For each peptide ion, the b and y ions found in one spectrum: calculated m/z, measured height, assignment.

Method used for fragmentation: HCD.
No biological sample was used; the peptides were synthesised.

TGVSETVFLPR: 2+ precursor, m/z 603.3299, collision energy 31
159.076(27.0) b2;
175.119(4.0) y1;
258.145(18.0) b3;
272.172(27.0) y2;
345.177(8.0) b4;
385.256(17.0) y3;
474.219(3.0) b5;
532.324(43.0) y4;
575.267(2.0) b6;
631.393(25.0) y5;
674.336(1.0) b7;
732.440(50.0) y6;
861.483(28.0) y7;
948.515(100.0) y8;
1047.583(7.0) y9;
1104.605(3.0) y10

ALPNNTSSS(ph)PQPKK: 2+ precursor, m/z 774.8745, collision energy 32
147.113(4.0) y1;
185.128(6.0) b2;
275.208(3.0) y2;
372.261(36.0) y3;
577.266(4.0) y10++;
597.372(29.0) y5;
682.814(100.0) y12++;
739.356(2.0) y13++;
764.370(4.0) y6;
851.402(5.0) y7;
938.434(14.0) y8;
1039.482(13.0) y9;
1153.525(12.0) y10;
1267.568(9.0) y11;
1364.621(7.0) y12

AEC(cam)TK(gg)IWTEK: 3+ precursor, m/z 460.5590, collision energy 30
147.113(30.0) y1;
201.087(44.0) b2;
276.155(22.0) y2;
282.145(4.0) y4++;
338.687(2.0) y5++;
352.655(2.0) b5++;
361.118(17.0) b3;
377.203(61.0) y3;
459.756(4.0) y6++;
462.165(6.0) b4;
510.280(9.0) y7++;
563.282(100.0) y4;
590.295(17.0) y8++;
654.816(1.0) y9++;
676.366(51.0) y5;
704.303(12.0) b5;
817.387(4.0) b6;
918.504(8.0) y6;
1019.552(4.0) y7